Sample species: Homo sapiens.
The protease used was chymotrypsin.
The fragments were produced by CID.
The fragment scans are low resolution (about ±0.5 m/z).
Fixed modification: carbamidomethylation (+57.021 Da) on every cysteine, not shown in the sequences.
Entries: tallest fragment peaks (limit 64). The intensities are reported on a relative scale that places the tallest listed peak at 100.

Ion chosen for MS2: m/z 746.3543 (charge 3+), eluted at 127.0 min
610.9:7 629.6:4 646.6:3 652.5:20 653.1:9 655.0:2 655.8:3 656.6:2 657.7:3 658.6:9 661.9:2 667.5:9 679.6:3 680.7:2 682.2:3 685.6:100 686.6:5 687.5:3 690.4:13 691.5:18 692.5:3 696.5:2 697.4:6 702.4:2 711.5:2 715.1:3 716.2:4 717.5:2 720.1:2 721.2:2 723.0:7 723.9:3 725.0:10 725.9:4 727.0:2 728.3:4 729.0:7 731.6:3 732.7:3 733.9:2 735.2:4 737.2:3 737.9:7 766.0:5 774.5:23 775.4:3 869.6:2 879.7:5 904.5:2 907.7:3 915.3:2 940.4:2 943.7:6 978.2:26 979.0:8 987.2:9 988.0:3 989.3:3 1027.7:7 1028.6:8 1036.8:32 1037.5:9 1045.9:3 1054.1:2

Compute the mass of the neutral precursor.
2236.041 Da, i.e. (m/z − 1.00728) × 3.

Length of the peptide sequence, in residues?
The peptide has 19 residues.

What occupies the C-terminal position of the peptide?
Phenylalanine (F).

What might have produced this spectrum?
IDCEKMENAELDVPIQSVF [confident]

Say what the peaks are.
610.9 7 n/a
629.6 4 n/a
646.6 3 n/a
652.5 20 n/a
653.1 9 n/a
655.0 2 n/a
655.8 3 n/a
656.6 2 n/a
657.7 3 n/a
658.6 9 n/a
661.9 2 n/a
667.5 9 b11++
679.6 3 n/a
680.7 2 n/a
682.2 3 n/a
685.6 100 n/a
686.6 5 n/a
687.5 3 n/a
690.4 13 y6
691.5 18 n/a
692.5 3 n/a
696.5 2 n/a
697.4 6 n/a
702.4 2 n/a
711.5 2 n/a
715.1 3 n/a
716.2 4 n/a
717.5 2 n/a
720.1 2 n/a
721.2 2 n/a
723.0 7 n/a
723.9 3 n/a
725.0 10 b12++
725.9 4 n/a
727.0 2 n/a
728.3 4 n/a
729.0 7 n/a
731.6 3 n/a
732.7 3 n/a
733.9 2 n/a
735.2 4 n/a
737.2 3 n/a
737.9 7 n/a
766.0 5 n/a
774.5 23 b13++
775.4 3 n/a
869.6 2 n/a
879.7 5 n/a
904.5 2 y8
907.7 3 n/a
915.3 2 n/a
940.4 2 n/a
943.7 6 n/a
978.2 26 b17-H2O++
979.0 8 n/a
987.2 9 b17++
988.0 3 n/a
989.3 3 n/a
1027.7 7 n/a
1028.6 8 n/a
1036.8 32 b18++
1037.5 9 n/a
1045.9 3 n/a
1054.1 2 n/a

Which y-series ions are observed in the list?
y6 and y8.